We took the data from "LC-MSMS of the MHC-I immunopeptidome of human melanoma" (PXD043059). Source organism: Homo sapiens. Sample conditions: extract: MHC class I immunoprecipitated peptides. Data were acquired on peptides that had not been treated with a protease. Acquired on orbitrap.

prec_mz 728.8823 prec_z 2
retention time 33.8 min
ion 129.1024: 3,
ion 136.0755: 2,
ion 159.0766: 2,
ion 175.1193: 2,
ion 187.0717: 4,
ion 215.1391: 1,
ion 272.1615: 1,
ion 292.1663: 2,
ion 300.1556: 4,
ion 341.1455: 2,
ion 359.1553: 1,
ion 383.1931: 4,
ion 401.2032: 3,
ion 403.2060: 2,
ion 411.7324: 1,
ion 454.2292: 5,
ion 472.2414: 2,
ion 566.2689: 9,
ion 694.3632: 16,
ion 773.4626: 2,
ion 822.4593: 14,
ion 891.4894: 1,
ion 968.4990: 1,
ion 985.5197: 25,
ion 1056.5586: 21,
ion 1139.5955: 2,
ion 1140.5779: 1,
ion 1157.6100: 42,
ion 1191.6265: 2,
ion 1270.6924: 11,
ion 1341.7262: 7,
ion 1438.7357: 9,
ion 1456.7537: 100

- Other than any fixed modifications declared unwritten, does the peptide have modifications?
  No reportable modification.

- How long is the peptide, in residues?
  Its length is 12 residues.

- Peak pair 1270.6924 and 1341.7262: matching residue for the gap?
  The gap amounts to 71.0338; the matching residue is alanine (A) at residue mass 71.0371.

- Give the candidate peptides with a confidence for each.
  DAITAYKKYNNR
Probability correct: 0.99
Competing matches: -

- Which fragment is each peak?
  175.1193 -> y1, 403.2060 -> y3, 566.2689 -> y4, 694.3632 -> y5, 822.4593 -> y6, 411.7324 -> y6 2+, 985.5197 -> y7, 1056.5586 -> y8, 1157.6100 -> y9, 1270.6924 -> y10, 1341.7262 -> y11, 187.0717 -> b2, 300.1556 -> b3, 401.2032 -> b4, 472.2414 -> b5, 891.4894 -> b8, 968.4990 -> y7-NH3, 1139.5955 -> y9-H2O, 1140.5779 -> y9-NH3, 383.1931 -> b4-H2O, 454.2292 -> b5-H2O, 159.0766 -> a2, 272.1615 -> a3, 1456.7537 -> precursor, 215.1391 -> int IT, 292.1663 -> int YK, 136.0755 -> Y immonium

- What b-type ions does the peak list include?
  b2, b3, b4, b5 and b8.

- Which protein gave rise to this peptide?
  Polymerase delta-interacting protein 3 (POLDIP3, Q9BY77), residues 326 to 337.